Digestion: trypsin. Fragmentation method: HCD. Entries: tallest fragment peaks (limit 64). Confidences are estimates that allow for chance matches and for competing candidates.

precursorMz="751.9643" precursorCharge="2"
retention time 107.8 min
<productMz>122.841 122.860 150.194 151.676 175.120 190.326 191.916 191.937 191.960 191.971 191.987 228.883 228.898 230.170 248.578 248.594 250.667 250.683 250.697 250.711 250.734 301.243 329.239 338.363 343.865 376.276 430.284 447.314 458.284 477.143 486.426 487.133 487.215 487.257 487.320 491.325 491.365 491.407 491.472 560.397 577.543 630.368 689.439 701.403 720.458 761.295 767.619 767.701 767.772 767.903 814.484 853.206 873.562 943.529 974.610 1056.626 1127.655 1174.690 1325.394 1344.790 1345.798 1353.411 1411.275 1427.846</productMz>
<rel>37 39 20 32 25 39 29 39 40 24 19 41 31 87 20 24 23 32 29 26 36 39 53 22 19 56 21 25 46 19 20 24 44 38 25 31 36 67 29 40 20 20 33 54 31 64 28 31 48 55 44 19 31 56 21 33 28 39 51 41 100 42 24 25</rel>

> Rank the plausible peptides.
[TMT6plex]-VEATAIELAK[TMT6plex]
Estimated confidence: high, 99%

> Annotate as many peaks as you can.
376.276 [y1], 447.314 [y2], 560.397 [y3], 689.439 [y4], 873.562 [y6], 974.610 [y7], 1174.690 [y9], 329.239 [b1], 458.284 [b2], 630.368 [b4], 701.403 [b5], 814.484 [b6], 943.529 [b7], 1056.626 [b8], 1127.655 [b9], 301.243 [a1], 430.284 [a2], 230.170 [cleaved tag]

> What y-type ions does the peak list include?
y1, y2, y3, y4, y6, y7 and y9.

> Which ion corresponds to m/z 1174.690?
The peak at m/z 1174.690 belongs to y9, i.e. the last 9 residues (EATAIELAK), charge 1+.

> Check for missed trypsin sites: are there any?
No, none.